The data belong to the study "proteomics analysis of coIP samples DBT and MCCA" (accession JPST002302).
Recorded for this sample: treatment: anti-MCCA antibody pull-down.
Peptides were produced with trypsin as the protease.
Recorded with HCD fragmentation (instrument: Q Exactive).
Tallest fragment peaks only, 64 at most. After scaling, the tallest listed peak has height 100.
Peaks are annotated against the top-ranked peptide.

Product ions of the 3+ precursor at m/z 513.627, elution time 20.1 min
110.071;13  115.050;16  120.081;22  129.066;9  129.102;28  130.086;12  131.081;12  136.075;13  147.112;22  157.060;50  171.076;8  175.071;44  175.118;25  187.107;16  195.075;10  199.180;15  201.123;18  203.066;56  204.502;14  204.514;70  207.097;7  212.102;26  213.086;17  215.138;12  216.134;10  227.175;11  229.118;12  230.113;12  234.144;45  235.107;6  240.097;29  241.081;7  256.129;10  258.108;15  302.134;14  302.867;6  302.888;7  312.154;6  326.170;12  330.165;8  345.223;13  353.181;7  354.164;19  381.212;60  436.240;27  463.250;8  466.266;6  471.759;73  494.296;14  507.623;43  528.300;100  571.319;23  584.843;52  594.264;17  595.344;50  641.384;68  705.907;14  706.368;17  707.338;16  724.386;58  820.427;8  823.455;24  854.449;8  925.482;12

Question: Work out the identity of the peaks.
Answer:
y1	175.118
y3	345.223
y5	571.319
y8^2	436.240
y9^2	471.759
y10^2	528.300
y11^2	584.843
y12^2	641.384
y13^2	705.907
b2	258.108
y8-NH3	854.449
y9-NH3	925.482
y9-NH3^2	463.250
b2-H2O	240.097
b2-NH3	241.081
b3-H2O	353.181
b3-NH3	354.164
b4-H2O	466.266
a2	230.113
parent-H2O^3	507.623

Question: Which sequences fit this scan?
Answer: QELLLAGSRPELGR [0.99]

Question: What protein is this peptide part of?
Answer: Laforin (Epm2a, Q9WUA5), residues 18 to 31.